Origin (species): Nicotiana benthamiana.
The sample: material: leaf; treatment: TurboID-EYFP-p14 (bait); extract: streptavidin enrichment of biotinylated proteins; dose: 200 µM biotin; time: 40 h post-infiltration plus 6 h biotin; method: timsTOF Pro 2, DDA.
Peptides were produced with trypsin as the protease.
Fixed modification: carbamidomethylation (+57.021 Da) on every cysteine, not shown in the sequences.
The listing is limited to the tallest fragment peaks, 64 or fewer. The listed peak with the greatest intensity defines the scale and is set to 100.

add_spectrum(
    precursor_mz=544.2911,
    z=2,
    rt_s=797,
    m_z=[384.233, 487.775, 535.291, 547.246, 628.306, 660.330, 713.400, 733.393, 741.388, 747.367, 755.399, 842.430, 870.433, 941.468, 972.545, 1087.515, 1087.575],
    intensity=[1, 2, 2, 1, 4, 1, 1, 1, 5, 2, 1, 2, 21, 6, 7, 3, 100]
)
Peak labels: [(972.55, "y(8)"), (628.31, "b(5)"), (741.39, "b(6) +L"), (870.43, "b(7) +E"), (941.47, "b(8) +A"), (842.43, "y(7)-NH3"), (535.29, "parent-H2O(2+)"), (1087.58, "parent"), (384.23, "int LRN")]
First choice: DLRNELEAK
Confidence: near certain, 99%
Next best: n/a
Modifications: none
Formula: C45H78N14O17
Share of listed intensity explained: 91%
Cleavages seen: 5 of 8
Neutral mass: 1086.568 Da